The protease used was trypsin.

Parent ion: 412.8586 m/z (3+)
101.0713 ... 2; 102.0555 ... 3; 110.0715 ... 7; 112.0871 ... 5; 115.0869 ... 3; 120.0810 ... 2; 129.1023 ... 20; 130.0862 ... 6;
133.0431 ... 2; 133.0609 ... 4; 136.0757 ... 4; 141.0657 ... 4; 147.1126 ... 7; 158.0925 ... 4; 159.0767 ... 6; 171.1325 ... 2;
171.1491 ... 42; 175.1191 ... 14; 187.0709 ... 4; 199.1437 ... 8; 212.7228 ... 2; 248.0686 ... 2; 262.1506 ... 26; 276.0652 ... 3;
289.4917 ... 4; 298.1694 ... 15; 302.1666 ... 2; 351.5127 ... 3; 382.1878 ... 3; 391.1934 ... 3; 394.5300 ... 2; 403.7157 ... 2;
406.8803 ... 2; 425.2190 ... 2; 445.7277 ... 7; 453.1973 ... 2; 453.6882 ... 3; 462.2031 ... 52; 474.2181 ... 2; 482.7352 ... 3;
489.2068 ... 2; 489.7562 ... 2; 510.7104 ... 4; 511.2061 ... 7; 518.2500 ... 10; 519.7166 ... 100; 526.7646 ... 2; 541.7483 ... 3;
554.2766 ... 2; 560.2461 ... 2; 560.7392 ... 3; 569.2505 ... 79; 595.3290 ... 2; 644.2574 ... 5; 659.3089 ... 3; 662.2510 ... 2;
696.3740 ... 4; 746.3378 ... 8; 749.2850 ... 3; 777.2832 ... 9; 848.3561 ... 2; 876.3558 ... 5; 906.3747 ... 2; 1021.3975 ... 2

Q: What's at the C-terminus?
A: R, that is, arginine.

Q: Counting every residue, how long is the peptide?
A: 10 residues in total.

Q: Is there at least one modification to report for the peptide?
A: Yes: carbamidomethylation on C4.

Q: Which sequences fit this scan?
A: VVDC[Carbamidomethyl]SREESR (prob. 0.99)

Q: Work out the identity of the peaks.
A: 519.72: y8²⁺ | 569.25: y9²⁺ | 462.20: y7²⁺ | 171.15: a2 | 262.15: y2 | 175.12: y1 | 199.14: b2 | 746.34: y6-NH3 | 511.21: y8-NH3²⁺ | 112.09: R-NH3 immonium | 158.09: y1-NH3 | 510.71: y8-H2O²⁺ | 391.19: y3 | 102.06: E immonium | 382.19: y6²⁺ | 560.74: y9-NH3²⁺ | 453.69: y7-NH3²⁺ | 276.07: internal-DC[Carbamidomethyl] | 659.31: y5-NH3 | 560.25: y9-H2O²⁺ | 1021.40: y8-NH3 | 453.20: y7-H2O²⁺ | 133.04: C(cam) immonium | 906.37: y7-NH3 | 248.07: internal-C[Carbamidomethyl]S

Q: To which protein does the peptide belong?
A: High affinity cationic amino acid transporter 1 (Slc7a1, Q09143), residues 18 to 27.